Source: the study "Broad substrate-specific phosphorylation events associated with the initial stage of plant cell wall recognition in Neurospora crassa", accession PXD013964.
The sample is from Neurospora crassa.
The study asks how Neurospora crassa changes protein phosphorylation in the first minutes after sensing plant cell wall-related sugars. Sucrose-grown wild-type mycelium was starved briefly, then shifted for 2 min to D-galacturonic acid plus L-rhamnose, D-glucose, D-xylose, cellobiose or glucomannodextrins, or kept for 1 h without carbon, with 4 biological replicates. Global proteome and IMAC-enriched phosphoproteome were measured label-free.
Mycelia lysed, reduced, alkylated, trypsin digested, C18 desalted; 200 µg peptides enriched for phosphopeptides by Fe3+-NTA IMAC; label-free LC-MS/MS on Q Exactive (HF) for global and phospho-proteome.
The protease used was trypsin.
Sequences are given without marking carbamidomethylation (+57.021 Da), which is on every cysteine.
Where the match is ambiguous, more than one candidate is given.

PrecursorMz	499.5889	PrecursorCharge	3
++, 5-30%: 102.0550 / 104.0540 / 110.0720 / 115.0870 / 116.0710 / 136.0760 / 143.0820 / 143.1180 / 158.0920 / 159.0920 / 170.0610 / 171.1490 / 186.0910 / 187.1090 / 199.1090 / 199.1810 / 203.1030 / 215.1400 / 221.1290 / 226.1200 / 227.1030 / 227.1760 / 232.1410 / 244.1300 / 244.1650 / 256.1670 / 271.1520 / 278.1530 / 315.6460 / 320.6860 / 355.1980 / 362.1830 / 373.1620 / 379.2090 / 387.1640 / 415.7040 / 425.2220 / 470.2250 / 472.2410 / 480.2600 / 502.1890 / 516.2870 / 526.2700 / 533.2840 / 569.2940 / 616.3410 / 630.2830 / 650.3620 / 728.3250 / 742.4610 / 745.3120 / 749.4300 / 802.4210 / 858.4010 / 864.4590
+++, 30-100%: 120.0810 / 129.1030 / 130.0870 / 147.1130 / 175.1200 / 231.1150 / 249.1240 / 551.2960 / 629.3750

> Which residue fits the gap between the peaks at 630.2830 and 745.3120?
The residue matching the gap of 115.0290 is aspartate (D), residue mass 115.0269.

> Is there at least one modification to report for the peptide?
Yes, it has deamidation on N5.

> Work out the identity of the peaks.
104.0540: imm(M), 120.0810: imm(F), 129.1030: y1-H2O, 130.0870: y1-NH3, 147.1130: y1, 226.1200: b2-H2O, 227.1030: b2-NH3, 244.1300: b2, 249.1240: b4-H2O²⁺, 278.1530: y2, 315.6460: b5²⁺, 373.1620: b6²⁺, 387.1640: DRN[Deamidated] internal, 425.2220: y3, 502.1890: DRN[Deamidated]D internal, 526.2700: y4, 630.2830: b5, 745.3120: b6, 858.4010: b7

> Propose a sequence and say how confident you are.
DKDRN[Deamidated]DIITFMK (highly likely); else DKDR[Deamidated]NDIITFMK (less likely)

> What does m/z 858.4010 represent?
Identity of m/z 858.4010: b7 - the first 7 residues (DKDRNDI), charge 1+.